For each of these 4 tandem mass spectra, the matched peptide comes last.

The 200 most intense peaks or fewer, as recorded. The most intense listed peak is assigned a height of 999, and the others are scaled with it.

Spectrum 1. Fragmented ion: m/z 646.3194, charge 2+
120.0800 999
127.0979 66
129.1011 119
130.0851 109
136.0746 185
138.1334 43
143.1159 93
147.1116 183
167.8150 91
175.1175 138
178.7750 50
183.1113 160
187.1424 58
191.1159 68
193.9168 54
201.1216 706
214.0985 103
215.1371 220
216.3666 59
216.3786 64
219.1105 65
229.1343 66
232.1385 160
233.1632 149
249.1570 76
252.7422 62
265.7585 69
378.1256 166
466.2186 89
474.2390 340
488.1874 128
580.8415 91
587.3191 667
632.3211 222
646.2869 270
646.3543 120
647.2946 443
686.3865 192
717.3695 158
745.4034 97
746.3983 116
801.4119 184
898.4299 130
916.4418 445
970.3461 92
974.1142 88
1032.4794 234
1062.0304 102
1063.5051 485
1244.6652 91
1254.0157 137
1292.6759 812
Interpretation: EVFDDVLNQGR
Confidence in the match: 99%
Formula: C55H86N16O20
Intensity explained: 46%
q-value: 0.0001
Observed mass: 1290.624 Da
Residues the ladder does not order: E1-V2, N8-Q9
Fragment annotation:
175.1175 → y1
232.1385 → y2
474.2390 → y4
587.3191 → y5
686.3865 → y6
801.4119 → y7
916.4418 → y8
1063.5051 → y9
898.4299 → y8-H2O
201.1216 → a2
378.1256 → internal FDD
120.0800 → immonium F

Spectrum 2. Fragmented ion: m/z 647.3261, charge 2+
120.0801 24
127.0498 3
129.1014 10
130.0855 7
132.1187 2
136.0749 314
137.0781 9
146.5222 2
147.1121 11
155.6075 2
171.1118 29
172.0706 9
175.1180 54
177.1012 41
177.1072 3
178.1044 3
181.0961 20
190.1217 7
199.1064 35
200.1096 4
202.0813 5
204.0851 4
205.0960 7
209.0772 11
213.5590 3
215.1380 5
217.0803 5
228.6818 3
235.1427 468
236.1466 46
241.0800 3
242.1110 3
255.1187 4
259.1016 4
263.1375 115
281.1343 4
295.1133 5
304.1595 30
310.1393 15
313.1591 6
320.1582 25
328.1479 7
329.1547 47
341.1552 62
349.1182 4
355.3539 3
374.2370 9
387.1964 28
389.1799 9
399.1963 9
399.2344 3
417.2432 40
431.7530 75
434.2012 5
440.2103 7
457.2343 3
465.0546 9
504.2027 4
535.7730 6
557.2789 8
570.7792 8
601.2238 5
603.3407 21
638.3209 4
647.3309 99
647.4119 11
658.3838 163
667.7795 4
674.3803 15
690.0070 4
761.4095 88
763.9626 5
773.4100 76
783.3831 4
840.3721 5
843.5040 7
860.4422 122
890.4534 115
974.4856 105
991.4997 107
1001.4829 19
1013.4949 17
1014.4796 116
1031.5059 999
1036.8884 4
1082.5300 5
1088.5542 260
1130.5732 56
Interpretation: YVGNSDLQLER
Confidence in the match: 99%
Formula: C55H88N16O20
Intensity explained: 68%
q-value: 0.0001
Observed mass: 1292.638 Da
Residues the ladder does not order: L7-Q8
Fragment annotation:
175.1180 → y1
304.1595 → y2
417.2432 → y3
658.3838 → y5
773.4100 → y6
860.4422 → y7
974.4856 → y8
1031.5059 → y9
1130.5732 → y10
263.1375 → b2
320.1582 → b3
434.2012 → b4
399.2344 → y3-H2O
1013.4949 → y9-H2O
1014.4796 → y9-NH3
557.2789 → y10-NH3 2+
504.2027 → b5-NH3
235.1427 → a2
638.3209 → precursor-H2O 2+
172.0706 → internal GN
202.0813 → internal NS
259.1016 → internal GNS
136.0749 → immonium Y
137.0781 → immonium Y isotope
236.1466 → a2 isotope

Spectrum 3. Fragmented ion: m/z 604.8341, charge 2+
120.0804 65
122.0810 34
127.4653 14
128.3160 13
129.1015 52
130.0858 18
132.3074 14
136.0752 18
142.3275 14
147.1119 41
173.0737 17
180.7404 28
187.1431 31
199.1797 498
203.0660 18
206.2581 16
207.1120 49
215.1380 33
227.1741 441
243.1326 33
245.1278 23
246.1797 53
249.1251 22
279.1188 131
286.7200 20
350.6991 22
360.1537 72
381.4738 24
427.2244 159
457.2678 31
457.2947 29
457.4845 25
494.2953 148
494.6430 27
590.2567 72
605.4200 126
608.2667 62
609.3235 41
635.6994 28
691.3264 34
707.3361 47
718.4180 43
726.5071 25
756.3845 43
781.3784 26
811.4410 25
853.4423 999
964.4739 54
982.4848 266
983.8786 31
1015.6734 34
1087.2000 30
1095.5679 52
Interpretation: ILEPFDTFVK
Confidence in the match: 99%
Formula: C59H89N11O16
Intensity explained: 75%
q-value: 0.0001
Observed mass: 1207.654 Da
Residues the ladder does not order: T7-F8
Fragment annotation:
147.1119 → y1
246.1797 → y2
494.2953 → y4
609.3235 → y5
756.3845 → y6
853.4423 → y7
427.2244 → y7 2+
982.4848 → y8
1095.5679 → y9
227.1741 → b2
129.1015 → y1-H2O
130.0858 → y1-NH3
964.4739 → y8-H2O
199.1797 → a2
215.1380 → internal LE-CO
243.1326 → internal LE
245.1278 → internal PF
360.1537 → internal PFD
608.2667 → internal PFDTF
707.3361 → internal PFDTFV
120.0804 → immonium F

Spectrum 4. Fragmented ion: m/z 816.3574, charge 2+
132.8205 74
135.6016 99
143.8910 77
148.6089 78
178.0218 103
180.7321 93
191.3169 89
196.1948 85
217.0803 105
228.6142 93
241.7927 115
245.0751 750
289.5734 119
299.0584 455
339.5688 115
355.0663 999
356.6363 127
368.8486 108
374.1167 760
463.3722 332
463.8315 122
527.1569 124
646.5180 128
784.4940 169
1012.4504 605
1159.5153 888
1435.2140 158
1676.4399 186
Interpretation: DEEVFEDYNVSSAK
Confidence in the match: 90%
Formula: C70H102N16O29
Intensity explained: 43%
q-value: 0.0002
Observed mass: 1630.700 Da
Residues the ladder does not order: D1-E2, E6-K14
Fragment annotation:
1012.4504 → y9
1159.5153 → y10
245.0751 → b2
374.1167 → b3
217.0803 → a2

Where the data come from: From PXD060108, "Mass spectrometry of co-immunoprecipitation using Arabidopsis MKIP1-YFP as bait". Material from Arabidopsis thaliana was analysed. Proteins were subjected to digestion with trypsin. The instrument used was Q Exactive. Fragment m/z values are singly charged equivalents where a charge could be assigned, and as recorded otherwise.